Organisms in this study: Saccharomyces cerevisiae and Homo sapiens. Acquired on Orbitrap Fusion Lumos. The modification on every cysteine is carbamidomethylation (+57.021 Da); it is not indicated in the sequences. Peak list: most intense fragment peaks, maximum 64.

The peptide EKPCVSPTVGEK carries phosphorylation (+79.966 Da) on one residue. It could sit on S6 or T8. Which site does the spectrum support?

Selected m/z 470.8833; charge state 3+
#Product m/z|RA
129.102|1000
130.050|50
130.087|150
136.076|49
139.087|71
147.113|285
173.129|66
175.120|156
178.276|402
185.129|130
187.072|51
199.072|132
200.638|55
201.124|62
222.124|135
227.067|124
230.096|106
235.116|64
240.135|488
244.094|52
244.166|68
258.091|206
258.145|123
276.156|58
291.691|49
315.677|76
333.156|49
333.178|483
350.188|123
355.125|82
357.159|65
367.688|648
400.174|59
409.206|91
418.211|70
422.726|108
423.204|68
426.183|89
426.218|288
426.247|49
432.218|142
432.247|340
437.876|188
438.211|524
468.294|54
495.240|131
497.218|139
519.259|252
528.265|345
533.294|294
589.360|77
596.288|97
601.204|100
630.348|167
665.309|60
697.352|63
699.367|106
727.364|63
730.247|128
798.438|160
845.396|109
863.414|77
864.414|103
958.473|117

Take y6(2+) at 315.677, y5 at 533.294 and y6 at 630.348: this evidence fits S6 and not T8. The modification is assigned to S6: EKPCVS(+79.97)PTVGEK.

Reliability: 99%
Marked peaks: 129.102 y1-H2O | 240.135 b2-H2O | 333.178 y3 | 528.265 y10-H3PO4(2+) | 432.247 y4 | 533.294 y5 | 147.113 y1 | 519.259 b10-H3PO4(2+) | 258.091 int PC | 630.348 y6 | 798.438 y8-H3PO4 | 130.087 y1-NH3 | 497.218 b4-H2O | 258.145 b2 | 350.188 y7-H3PO4(2+) | 958.473 y9-H3PO4 | 230.096 int PC-CO | 699.367 y7-H3PO4 | 596.288 b5-H2O | 315.677 y6(2+) | 173.129 int TV-CO | 357.159 int PCV | 201.124 int TV | 276.156 y2 | 187.072 int GE